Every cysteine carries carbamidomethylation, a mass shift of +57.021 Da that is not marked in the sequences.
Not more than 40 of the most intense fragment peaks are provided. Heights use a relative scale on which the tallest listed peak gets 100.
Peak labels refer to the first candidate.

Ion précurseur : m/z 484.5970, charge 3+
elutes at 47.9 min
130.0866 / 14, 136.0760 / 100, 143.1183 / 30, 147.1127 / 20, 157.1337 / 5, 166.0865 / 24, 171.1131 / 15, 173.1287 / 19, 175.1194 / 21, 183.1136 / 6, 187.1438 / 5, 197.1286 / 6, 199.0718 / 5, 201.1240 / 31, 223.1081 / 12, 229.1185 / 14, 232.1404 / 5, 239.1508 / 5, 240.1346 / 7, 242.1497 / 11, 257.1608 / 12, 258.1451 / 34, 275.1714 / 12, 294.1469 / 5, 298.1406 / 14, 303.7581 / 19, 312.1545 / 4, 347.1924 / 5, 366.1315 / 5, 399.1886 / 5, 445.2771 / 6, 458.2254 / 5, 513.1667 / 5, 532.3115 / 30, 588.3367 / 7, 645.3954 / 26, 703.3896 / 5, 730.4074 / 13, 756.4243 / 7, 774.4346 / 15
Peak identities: 147.11 is y1, 275.17 is y2, 445.28 is y4, 532.31 is y5, 645.40 is y6, 229.12 is b2, 130.09 is y1-NH3, 257.16 is y2-H2O, 258.15 is y2-NH3, 756.42 is y7-NH3, 298.14 is b3-H2O, 201.12 is a2, 143.12 is int. GL-CO, 171.11 is int. GL, 242.15 is int. QL, 136.08 is imm(Y)
Rank 1: VESLSYQLSGLQK
Estimated confidence: 99%
Close rivals: n/a
Elemental formula: C64H106N16O22
Theoretical neutral mass: 1450.7668 Da
Precursor mass error: +1.7 ppm
Bonds covered: 6 of 12
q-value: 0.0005
From protein: Lamin-B2 (LMNB2, A0A3Q2HU54)
Location: 313-325
Apparently also in the isolation window: YSDM(+15.99)IVAAIQAEK (3+), giving 347.19 is y3, 366.13 is b3, 513.17 is b4, 588.34 is y5, 730.41 is y7

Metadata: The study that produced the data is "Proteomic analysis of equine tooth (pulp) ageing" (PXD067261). Sample organism: Equus caballus. Conditions of this sample: material: dental pulp of cheek tooth; extract: guanidine hydrochloride extract. Enzyme used for proteolysis: trypsin. These spectra were measured on Q Exactive HF.